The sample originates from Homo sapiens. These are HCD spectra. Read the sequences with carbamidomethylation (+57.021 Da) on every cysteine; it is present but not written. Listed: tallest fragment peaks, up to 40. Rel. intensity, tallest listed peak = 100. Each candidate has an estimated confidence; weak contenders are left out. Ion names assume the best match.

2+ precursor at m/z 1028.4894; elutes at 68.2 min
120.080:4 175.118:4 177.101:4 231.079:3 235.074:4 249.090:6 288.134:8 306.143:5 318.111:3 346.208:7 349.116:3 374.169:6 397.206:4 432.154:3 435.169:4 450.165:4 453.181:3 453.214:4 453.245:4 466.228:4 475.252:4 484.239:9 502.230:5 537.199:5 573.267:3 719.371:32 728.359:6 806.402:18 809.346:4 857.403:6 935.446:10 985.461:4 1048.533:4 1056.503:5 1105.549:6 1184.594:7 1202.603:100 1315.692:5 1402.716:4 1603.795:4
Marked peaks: 120.08 (immonium F), 177.10 (a2), 231.08 (int TM(+15.99)-H2O), 235.07 (int M(+15.99)S), 249.09 (int TM(+15.99)), 288.13 (b3-H2O), 306.14 (b3), 346.21 (y3), 349.12 (int M(+15.99)SN), 374.17 (int PFE), 397.21 (int PGIE), 435.17 (b4-H2O), 450.17 (int TM(+15.99)SN), 453.18 (b4), 475.25 (y4), 484.24 (int PGIES), 502.23 (int PFEQ), 573.27 (int PFEQA), 719.37 (y6), 806.40 (y7), 935.45 (y8), 1048.53 (y9), 1105.55 (y10), 1184.59 (y11-H2O), 1202.60 (y11), 1315.69 (y12), 1402.72 (y13), 1603.80 (y15)
Proposed sequence: GFTM(+15.99)SNSIPGIESPFEQAK (0.99)
Molecular formula: C90H138N22O31S
Monoisotopic mass: 2054.9619 Da
Matched intensity: 84%
Species: Homo sapiens
Measured neutral mass: 2054.964 Da